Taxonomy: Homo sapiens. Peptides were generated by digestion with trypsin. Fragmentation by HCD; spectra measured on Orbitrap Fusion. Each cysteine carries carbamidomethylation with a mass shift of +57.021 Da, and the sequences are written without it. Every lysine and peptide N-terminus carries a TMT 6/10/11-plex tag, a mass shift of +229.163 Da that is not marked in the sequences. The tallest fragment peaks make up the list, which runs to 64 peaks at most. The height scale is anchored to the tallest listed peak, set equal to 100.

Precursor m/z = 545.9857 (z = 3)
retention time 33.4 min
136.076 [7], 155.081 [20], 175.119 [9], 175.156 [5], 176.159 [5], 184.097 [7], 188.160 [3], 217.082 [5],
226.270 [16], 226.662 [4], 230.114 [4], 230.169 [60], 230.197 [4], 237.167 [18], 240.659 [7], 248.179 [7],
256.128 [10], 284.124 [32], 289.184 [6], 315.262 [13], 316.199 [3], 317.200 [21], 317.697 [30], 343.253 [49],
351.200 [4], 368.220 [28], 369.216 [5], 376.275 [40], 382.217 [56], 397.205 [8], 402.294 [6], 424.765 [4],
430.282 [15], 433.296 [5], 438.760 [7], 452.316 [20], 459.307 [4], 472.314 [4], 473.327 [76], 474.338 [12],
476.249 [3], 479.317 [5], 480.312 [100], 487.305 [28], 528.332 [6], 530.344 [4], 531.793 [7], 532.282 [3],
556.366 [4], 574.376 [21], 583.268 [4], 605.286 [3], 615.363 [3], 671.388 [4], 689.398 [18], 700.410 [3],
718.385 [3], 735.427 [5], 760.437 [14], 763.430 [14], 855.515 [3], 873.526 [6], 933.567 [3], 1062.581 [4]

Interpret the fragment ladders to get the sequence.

The precursor, m/z 545.9857 with charge state 3+, has neutral mass 1634.935 Da.

The y ions, taken from the C-terminus, build up from water plus a proton (19.018):
y1 376.275: +357.257 = K(+229.16)
y2 473.327: +97.052 = P
y3 574.376: +101.049 = T
y4 689.398: +115.022 = D
y5 760.437: +71.039 = A
y6 873.526: +113.089 = L/I
End of the y ladder to MH+: 762.42 = a stretch that the mass alone does not identify

The b series is read from the N-terminus and starts from a proton (1.007):
b1 343.253: +342.246 = L/I with the terminal +229.16
b2 480.312: +137.059 = H
b(n) 763.430: +283.118 = a gap that may be P + W (this step gives no order)
b(n) 1062.581: +299.151 = a gap that may be L/I + W (this step gives no order)
End of the b ladder to MH+ - H2O: 555.35 = a stretch that the mass alone does not identify

Putting the steps together: LH[283.118 Da]LADTPK. This is not a full sequence. I and L are not distinguished.

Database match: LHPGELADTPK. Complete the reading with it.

Gap 283.118 -> PGE (283.117)
The peptide's calculated mass is 1634.940 Da.

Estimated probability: 99%
Peak labels: 155.08 = internal-PG | 217.08 = internal-DT | 230.17 = whole tag | 237.17 = y2++ | 240.66 = b2++ | 284.12 = internal-PGE | 289.18 = b3++ | 315.26 = a1+ | 317.70 = b4++ | 343.25 = b1+ | 376.28 = y1+ | 382.22 = b5++ | 397.21 = internal-PGEL | 438.76 = b6++ | 452.32 = a2+ | 473.33 = y2+ | 480.31 = b2+ | 531.79 = b8++ | 556.37 = y3-H2O+ | 574.38 = y3+ | 583.27 = internal-PGELAD | 671.39 = y4-H2O+ | 689.40 = y4+ | 760.44 = y5+ | 763.43 = b5+ | 855.52 = y6-H2O+ | 873.53 = y6+ | 1062.58 = b8+